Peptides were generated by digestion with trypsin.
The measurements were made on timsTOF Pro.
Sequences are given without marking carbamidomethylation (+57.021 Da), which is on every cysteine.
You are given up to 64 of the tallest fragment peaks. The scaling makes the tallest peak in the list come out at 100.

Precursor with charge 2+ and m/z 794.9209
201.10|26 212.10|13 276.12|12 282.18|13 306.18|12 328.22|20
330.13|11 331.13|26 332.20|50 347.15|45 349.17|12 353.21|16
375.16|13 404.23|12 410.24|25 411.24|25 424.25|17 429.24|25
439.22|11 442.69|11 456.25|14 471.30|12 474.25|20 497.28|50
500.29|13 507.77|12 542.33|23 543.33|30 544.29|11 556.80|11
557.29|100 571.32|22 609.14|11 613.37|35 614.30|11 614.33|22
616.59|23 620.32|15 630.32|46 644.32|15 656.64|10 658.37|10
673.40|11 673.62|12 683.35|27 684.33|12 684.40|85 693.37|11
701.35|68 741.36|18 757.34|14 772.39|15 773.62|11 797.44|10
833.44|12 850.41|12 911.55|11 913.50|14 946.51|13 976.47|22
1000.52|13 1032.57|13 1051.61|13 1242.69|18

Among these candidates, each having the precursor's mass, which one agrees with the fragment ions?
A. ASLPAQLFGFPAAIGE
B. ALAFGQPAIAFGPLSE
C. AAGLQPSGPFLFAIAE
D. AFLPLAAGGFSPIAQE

D fits best. Ion matches (b and y): 2 for A, 1 for B, 0 for C and 10 for D.

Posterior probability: 99%
Ion assignments: 201.10 (b(2)-H2O), 276.12 (y(2)), 330.13 (y(3)-NH3), 332.20 (b(3)), 347.15 (y(3)), 410.24 (int PIAQ), 411.24 (b(4)-H2O), 471.30 (int FLPL), 542.33 (b(5)), 557.29 (y(5)), 613.37 (b(6)), 644.32 (y(6)), 684.40 (b(7)), 976.47 (y(10)), 1242.69 (b(13))